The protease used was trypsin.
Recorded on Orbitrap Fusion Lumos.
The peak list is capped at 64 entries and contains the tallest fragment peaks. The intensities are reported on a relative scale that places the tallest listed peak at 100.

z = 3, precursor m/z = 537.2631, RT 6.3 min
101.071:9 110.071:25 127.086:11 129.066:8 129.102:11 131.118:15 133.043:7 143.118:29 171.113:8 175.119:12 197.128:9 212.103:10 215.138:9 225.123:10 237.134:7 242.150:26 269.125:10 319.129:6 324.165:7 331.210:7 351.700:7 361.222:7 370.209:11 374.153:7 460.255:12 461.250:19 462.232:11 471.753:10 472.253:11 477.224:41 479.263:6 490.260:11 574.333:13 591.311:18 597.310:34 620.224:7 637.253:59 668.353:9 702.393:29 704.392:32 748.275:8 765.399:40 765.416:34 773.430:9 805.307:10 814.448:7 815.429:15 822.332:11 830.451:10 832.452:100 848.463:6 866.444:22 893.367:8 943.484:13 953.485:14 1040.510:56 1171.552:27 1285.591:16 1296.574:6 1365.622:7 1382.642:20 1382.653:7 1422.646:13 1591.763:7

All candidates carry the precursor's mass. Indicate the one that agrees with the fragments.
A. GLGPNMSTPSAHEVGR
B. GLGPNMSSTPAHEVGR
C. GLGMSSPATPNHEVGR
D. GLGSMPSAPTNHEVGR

Choice B (GLGPNMSSTPAHEVGR).

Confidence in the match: 0.99
Identified fragments: 110.071 is immonium H; 143.118 is a2; 171.113 is b2; 175.119 is y1; 269.125 is int GPN; 331.210 is y3; 460.255 is y4; 597.310 is y5; 668.353 is y6; 765.399 is y7; 866.444 is y8; 953.485 is y9; 1040.510 is y10; 1171.552 is y11; 1285.591 is y12; 1365.622 is y13-NH3; 1382.653 is y13; 1422.646 is y14-NH3